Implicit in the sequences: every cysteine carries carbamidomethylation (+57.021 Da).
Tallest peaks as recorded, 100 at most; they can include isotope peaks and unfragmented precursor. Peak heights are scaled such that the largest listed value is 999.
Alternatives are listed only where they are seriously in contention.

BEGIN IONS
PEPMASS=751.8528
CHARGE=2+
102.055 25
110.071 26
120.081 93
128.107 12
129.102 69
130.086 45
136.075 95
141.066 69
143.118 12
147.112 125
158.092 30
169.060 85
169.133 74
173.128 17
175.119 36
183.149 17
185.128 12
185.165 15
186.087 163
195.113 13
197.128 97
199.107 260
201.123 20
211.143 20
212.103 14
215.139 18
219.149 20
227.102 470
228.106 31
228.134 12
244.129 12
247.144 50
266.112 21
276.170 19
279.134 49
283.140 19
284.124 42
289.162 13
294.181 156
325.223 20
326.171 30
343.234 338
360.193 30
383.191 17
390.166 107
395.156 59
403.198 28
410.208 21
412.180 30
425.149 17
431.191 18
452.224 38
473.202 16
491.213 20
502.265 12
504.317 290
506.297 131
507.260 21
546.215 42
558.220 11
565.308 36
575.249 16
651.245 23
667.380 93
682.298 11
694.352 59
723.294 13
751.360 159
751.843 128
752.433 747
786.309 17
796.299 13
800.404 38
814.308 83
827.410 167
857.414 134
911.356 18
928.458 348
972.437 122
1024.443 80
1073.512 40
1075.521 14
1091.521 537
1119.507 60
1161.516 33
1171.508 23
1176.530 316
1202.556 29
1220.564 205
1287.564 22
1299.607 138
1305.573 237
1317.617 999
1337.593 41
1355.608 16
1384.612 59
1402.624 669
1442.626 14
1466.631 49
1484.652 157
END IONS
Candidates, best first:
1) ANPEYTCYPIFK - 0.99
Modifications: only the fixed ones; Formula: C70H99N15O20S; Calculated monoisotopic mass: 1501.6912 Da; Precursor error: -0.1 ppm; Cleavages seen: 9 of 11; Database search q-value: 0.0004
Assigned peaks:
102.055,E immonium
120.081,F immonium
129.102,y1-H2O
130.086,y1-NH3
136.075,Y immonium
147.112,y1
158.092,a2
169.060,b2-NH3
183.149,internal PI-CO
186.087,b2
199.107,internal PE-CO
211.143,internal PI
212.103,internal NP
227.102,internal PE
228.106,internal PE iso1
266.112,b3-NH3
276.170,y2-H2O
283.140,b3
294.181,y2
390.166,internal PEY
395.156,b4-NH3
412.180,b4
425.149,internal YTC
491.213,internal PEYT
504.317,y4
558.220,b5-NH3
575.249,b5
651.245,internal PEYTC
667.380,y5
814.308,internal PEYTCY
827.410,y6
928.458,y7
1073.512,y8-H2O
1091.521,y8
1202.556,y9-H2O
1220.564,y9
1299.607,y10-H2O
1317.617,y10

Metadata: Origin (species): Nicotiana benthamiana. Recorded for this sample: material: leaf nuclear fractions and isolated Cajal bodies; extract: fluorescence-activated sorted nuclei and particles, crosslink reversed; method: label-free, Orbitrap Exploris 480, top20 HCD; pooled peak list. Proteins were subjected to digestion with trypsin. The software merged each recognised isotope cluster into one peak at charge 1.